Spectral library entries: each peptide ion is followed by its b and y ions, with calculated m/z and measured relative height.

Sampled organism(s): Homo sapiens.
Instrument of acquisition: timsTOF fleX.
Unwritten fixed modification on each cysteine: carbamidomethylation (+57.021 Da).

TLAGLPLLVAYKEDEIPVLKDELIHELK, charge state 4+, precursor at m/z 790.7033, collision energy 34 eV
456.28 17 b5
526.30 58 y4
717.42 100 y12²⁺
773.96 20 y13²⁺
996.54 8 y8
1191.15 21 y20²⁺
1304.24 50 y22²⁺

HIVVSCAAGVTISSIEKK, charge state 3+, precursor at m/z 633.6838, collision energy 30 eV
384.20 72 b7²⁺
449.29 57 b4
602.35 100 y12²⁺
682.37 66 y13²⁺
691.40 58 y6
696.35 23 b6
725.88 24 y14²⁺
767.39 85 b7
775.42 100 y15²⁺
804.48 36 y7
824.95 45 y16²⁺
838.42 10 b8
881.49 61 y17²⁺
895.45 46 b9
905.53 20 y8
1004.60 34 y9
1061.62 57 y10
1095.56 28 b11
1132.66 46 y11
1203.69 60 y12
1363.72 32 y13

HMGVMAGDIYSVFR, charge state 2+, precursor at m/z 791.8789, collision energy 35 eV
269.11 71 b2
322.19 83 y2
326.13 91 b3
425.20 58 b4
508.29 87 y4
556.24 100 b5
627.27 75 b6
671.35 84 y5
684.30 16 b7
784.44 46 y6
799.32 14 b8
899.46 97 y7
956.48 88 y8
1027.52 76 y9
1075.47 55 b10
1158.56 53 y10
1257.63 30 y11
1261.57 68 b12
1314.65 54 y12
1445.69 49 y13

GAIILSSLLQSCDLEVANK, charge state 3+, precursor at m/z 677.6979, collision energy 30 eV
242.15 51 b3
332.19 66 y3
355.23 23 b4
431.26 49 y4
468.32 98 b5
474.73 88 y8²⁺
518.24 82 y9²⁺
555.35 14 b6
560.30 57 y5
582.27 85 y10²⁺
638.81 96 y11²⁺
642.38 22 b7
673.39 62 y6
695.36 55 y12²⁺
738.87 100 y13²⁺
755.47 31 b8
782.39 70 y14²⁺
788.41 51 y7
838.93 79 y15²⁺
868.55 38 b9
895.47 62 y16²⁺
948.45 74 y8
996.61 74 b10
1035.48 91 y9
1163.54 41 y10
1389.70 73 y12

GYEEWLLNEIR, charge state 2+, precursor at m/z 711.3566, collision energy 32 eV
350.13 30 b3
417.25 8 y3
479.18 59 b4
531.29 34 y4
644.37 100 y5
665.26 8 b5
757.46 53 y6
778.34 60 b6
891.42 8 b7
943.54 51 y7
1005.47 35 b8
1072.58 53 y8
1134.51 49 b9
1201.62 60 y9

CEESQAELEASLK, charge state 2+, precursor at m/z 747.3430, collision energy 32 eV
418.27 50 y4
419.12 55 b3
506.16 100 b4
547.31 93 y5
660.39 76 y6
789.44 74 y7
834.29 26 b7
860.47 37 y8
988.53 35 y9
1075.56 51 y10

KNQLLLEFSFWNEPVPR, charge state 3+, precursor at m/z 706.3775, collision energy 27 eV
449.23 100 y7²⁺
468.29 20 y4
484.29 35 b4
493.79 61 b8²⁺
522.77 28 y8²⁺
597.34 29 y5
597.37 38 b5
703.88 36 b11²⁺
704.34 34 y11²⁺
710.46 26 b6
711.38 33 y6
760.90 57 b12²⁺
817.42 52 y13²⁺
839.50 20 b7
897.46 29 y7
923.48 35 b15²⁺
986.57 30 b8
1044.53 37 y8
1073.60 16 b9
1220.67 25 b10